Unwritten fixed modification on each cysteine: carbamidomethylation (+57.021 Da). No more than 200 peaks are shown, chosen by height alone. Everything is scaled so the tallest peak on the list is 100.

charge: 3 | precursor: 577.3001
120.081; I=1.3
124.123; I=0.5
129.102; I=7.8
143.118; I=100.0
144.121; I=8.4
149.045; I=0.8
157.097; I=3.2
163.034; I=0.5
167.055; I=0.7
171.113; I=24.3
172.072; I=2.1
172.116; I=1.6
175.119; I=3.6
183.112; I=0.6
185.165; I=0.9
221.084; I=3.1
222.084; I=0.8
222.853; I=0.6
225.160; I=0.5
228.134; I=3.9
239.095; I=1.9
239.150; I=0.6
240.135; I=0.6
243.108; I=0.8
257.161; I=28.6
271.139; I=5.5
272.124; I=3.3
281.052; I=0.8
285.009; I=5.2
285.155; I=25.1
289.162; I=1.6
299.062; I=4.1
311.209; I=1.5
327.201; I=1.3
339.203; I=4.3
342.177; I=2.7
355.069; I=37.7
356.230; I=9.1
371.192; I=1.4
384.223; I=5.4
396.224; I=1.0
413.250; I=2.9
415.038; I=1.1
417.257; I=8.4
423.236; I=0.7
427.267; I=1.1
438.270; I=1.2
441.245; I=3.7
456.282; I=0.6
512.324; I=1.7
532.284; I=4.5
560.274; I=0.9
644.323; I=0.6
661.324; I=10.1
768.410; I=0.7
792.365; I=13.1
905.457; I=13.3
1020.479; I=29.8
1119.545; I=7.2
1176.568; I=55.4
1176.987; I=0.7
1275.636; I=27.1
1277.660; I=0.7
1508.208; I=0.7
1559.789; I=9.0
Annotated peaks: 175.119 y1, 289.162 y2, 417.257 y3, 532.284 y4, 661.324 y5, 792.365 y6, 905.457 y7, 1020.479 y8, 1119.545 y9, 560.274 y9(2+), 1176.568 y10, 1275.636 y11, 1559.789 y15, 171.113 b2, 228.134 b3, 285.155 b4, 342.177 b5, 143.118 a2, 257.161 a4, 129.102 internal VG-CO, 157.097 internal VG, 172.072 internal GGG, 271.139 internal VGGG, 272.124 internal GVD, 327.201 internal GGIV, 371.192 internal VGVD, 144.121 a2 13C, 172.116 b2 13C
Likeliest peptide: AVGGGIVGVDLMEDKNR (99%)
Modifications: none
Molecular formula: C72H124N22O25S
Share of listed intensity explained: 80%
Bond coverage: 15 of 16
Protein's organism: Nitrososphaera viennensis
Order not fixed by the main ion series: A1-V2

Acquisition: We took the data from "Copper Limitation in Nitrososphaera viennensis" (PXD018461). Sample organism: Nitrososphaera viennensis EN76. Sample details: strain: EN76; material: cells; treatment: copper limitation (TETA chelator); time: 13 days; extract: TRIzol protein extract. The sample was digested using trypsin. Recorded on Q Exactive Plus. The software merged each recognised isotope cluster into one peak at charge 1.